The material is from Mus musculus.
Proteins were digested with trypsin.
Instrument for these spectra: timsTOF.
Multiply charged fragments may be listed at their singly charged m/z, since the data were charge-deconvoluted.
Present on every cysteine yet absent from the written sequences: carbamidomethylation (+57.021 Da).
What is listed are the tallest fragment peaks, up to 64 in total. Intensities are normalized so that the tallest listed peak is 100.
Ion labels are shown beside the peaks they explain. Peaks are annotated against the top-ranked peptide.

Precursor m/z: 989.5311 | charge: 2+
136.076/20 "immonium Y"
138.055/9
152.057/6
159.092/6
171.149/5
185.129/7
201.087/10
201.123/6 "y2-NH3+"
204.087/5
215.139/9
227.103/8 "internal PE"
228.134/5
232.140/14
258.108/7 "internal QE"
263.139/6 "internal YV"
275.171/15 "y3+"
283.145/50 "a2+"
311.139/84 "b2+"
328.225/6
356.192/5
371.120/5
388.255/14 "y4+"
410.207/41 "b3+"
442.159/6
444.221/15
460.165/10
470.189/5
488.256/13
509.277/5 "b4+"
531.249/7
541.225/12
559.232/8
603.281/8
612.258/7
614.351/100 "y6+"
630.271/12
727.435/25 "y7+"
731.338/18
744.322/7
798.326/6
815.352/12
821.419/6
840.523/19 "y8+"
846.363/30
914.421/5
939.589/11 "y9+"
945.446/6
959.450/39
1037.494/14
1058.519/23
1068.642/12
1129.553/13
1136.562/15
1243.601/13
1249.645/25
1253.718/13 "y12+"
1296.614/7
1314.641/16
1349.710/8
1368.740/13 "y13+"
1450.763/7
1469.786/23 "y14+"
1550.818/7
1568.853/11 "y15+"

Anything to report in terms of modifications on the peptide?
No, nothing to report.

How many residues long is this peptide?
18 residues.

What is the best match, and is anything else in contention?
FYVVTDGQEVLLPEIGAK
Posterior probability: 0.99

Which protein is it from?
Mannosyl-oligosaccharide glucosidase (Mogs, Q80UM7), residues 206 to 223.

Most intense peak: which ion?
Identity of m/z 614.351: y6+ - the last 6 residues (PEIGAK), charge 1+.